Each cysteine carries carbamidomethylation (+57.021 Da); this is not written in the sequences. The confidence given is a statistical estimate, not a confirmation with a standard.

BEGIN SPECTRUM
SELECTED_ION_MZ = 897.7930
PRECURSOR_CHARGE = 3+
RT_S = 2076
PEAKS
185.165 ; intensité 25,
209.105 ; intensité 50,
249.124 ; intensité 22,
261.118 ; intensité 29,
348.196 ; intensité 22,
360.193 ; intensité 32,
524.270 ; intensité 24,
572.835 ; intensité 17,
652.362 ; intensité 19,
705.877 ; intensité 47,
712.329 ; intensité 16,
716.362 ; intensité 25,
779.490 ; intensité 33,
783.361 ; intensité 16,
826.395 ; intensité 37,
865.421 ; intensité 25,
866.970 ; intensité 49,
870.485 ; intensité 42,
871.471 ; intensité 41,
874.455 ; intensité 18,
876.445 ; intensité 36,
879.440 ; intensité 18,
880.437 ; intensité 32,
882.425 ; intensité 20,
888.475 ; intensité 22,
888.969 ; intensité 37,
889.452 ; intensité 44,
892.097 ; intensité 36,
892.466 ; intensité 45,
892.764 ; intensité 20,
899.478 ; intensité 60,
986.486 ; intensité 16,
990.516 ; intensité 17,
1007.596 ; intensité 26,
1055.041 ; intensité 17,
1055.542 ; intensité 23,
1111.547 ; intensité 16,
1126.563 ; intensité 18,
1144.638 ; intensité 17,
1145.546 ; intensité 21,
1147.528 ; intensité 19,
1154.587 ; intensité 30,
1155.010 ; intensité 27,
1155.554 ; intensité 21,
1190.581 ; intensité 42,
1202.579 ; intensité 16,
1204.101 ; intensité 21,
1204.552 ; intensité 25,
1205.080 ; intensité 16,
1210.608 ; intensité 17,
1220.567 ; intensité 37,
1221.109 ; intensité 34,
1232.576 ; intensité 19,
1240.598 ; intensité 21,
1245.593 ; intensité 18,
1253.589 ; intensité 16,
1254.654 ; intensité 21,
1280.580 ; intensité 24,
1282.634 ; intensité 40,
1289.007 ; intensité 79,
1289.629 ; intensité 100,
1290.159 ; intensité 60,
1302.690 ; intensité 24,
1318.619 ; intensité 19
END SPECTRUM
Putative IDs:
- HAM[Oxidation]NLEAVNTYEGTHDIHALILGR 90%
Mods: oxidation on M3 | Elemental formula: C116H183N35O37S | Monoisotopic mass: 2690.3235 Da | Error: +12.5 ppm | Cleavages seen: 7 of 23 | Precursor neutral mass: 2690.357 Da
Fragment matches:
209.105	b2
572.835	y10^2
779.490	y7
876.445	precursor-CH4SO^3
882.425	b8
892.097	precursor-NH3^3
990.516	y18^2
1007.596	y9
1055.041	y19^2
1055.542	y19^2 M+1
1144.638	y10

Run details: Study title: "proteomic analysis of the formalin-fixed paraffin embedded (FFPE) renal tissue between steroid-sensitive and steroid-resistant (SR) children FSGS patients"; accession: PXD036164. The sample was taken from Homo sapiens. Cleaved with trypsin. Run on Q Exactive HF, fragmented with HCD.